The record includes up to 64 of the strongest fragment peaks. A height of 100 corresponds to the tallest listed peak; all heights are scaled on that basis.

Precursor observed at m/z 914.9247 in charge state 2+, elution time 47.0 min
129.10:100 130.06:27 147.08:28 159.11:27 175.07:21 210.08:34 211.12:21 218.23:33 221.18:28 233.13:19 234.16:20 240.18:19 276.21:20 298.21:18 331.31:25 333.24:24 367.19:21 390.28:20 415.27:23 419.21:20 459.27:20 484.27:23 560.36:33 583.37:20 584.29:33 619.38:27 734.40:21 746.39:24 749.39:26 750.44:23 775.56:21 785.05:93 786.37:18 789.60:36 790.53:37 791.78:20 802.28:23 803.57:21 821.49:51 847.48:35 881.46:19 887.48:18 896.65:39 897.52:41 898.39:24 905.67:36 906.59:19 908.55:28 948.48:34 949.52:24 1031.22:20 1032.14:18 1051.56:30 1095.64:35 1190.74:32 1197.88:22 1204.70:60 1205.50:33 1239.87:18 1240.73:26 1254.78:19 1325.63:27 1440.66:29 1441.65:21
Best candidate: MEKDDDFTTWTQLAK (confidence 99%)
Formula: C80H121N19O28S
Mass error: -0.0 ppm
Matched intensity: 40%
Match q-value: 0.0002
Taxon: Homo sapiens
Peak annotations: [(129.10, "y1-H2O"), (147.08, "y1"), (159.11, "immonium W"), (218.23, "y2"), (233.13, "a2"), (331.31, "y3"), (415.27, "y7-H2O^2"), (459.27, "y4"), (560.36, "y5"), (619.38, "b5"), (734.40, "b6"), (746.39, "y6"), (785.05, "y13^2"), (847.48, "y7"), (881.46, "b7"), (905.67, "parent-H2O^2"), (948.48, "y8"), (949.52, "y8 13C"), (1095.64, "y9"), (1325.63, "y11"), (1440.66, "y12"), (1441.65, "y12 13C")]

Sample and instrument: Sample organism: Homo sapiens. The sample: material: cerebrospinal fluid. The protease used was trypsin. Data acquired on Orbitrap Fusion Lumos. Fragments were measured at unit resolution, so match them within 0.5 m/z.